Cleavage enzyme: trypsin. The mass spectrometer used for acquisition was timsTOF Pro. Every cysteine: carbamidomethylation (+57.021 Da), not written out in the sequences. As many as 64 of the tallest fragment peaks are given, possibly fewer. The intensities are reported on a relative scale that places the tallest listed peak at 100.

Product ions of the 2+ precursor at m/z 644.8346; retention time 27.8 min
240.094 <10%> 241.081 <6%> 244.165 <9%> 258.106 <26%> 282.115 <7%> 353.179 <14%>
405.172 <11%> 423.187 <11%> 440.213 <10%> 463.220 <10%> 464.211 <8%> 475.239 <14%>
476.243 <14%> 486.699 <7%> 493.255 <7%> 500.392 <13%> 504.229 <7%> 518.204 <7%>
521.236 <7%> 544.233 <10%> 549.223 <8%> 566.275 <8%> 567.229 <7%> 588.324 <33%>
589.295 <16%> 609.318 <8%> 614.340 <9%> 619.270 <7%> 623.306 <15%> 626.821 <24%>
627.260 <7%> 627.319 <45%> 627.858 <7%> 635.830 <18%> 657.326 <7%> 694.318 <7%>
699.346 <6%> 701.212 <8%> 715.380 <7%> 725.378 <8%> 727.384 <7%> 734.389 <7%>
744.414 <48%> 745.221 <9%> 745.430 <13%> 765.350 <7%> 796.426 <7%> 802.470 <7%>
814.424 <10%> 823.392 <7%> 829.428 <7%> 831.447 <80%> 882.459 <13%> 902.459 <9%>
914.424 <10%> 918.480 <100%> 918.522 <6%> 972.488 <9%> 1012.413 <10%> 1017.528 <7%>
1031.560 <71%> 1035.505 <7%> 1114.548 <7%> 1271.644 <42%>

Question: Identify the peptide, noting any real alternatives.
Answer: EQLSSGVLYHR, 99%

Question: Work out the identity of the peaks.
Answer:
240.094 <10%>[b2-H2O] 241.081 <6%>[b2-NH3] 244.165 <9%>[unknown] 258.106 <26%>[b2] 282.115 <7%>[unknown] 353.179 <14%>[b3-H2O]
405.172 <11%>[unknown] 423.187 <11%>[unknown] 440.213 <10%>[b4-H2O] 463.220 <10%>[unknown] 464.211 <8%>[unknown] 475.239 <14%>[y3]
476.243 <14%>[unknown] 486.699 <7%>[unknown] 493.255 <7%>[unknown] 500.392 <13%>[unknown] 504.229 <7%>[unknown] 518.204 <7%>[unknown]
521.236 <7%>[unknown] 544.233 <10%>[unknown] 549.223 <8%>[unknown] 566.275 <8%>[unknown] 567.229 <7%>[unknown] 588.324 <33%>[y4]
589.295 <16%>[unknown] 609.318 <8%>[unknown] 614.340 <9%>[unknown] 619.270 <7%>[unknown] 623.306 <15%>[unknown] 626.821 <24%>[unknown]
627.260 <7%>[unknown] 627.319 <45%>[unknown] 627.858 <7%>[unknown] 635.830 <18%>[prec-H2O^2] 657.326 <7%>[unknown] 694.318 <7%>[unknown]
699.346 <6%>[unknown] 701.212 <8%>[unknown] 715.380 <7%>[unknown] 725.378 <8%>[unknown] 727.384 <7%>[y6-NH3] 734.389 <7%>[unknown]
744.414 <48%>[y6] 745.221 <9%>[unknown] 745.430 <13%>[unknown] 765.350 <7%>[unknown] 796.426 <7%>[b8-H2O] 802.470 <7%>[unknown]
814.424 <10%>[b8] 823.392 <7%>[unknown] 829.428 <7%>[unknown] 831.447 <80%>[y7] 882.459 <13%>[unknown] 902.459 <9%>[unknown]
914.424 <10%>[unknown] 918.480 <100%>[y8] 918.522 <6%>[unknown] 972.488 <9%>[unknown] 1012.413 <10%>[unknown] 1017.528 <7%>[unknown]
1031.560 <71%>[y9] 1035.505 <7%>[unknown] 1114.548 <7%>[b10] 1271.644 <42%>[unknown]

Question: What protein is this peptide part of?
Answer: Transforming growth factor-beta-induced protein ig-h3 (tgfbi, A0A8K9WX74, Oncorhynchus mykiss), residues 434 to 444.

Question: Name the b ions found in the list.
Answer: b2, b8 and b10.

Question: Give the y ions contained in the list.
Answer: y3, y4, y6, y7, y8 and y9.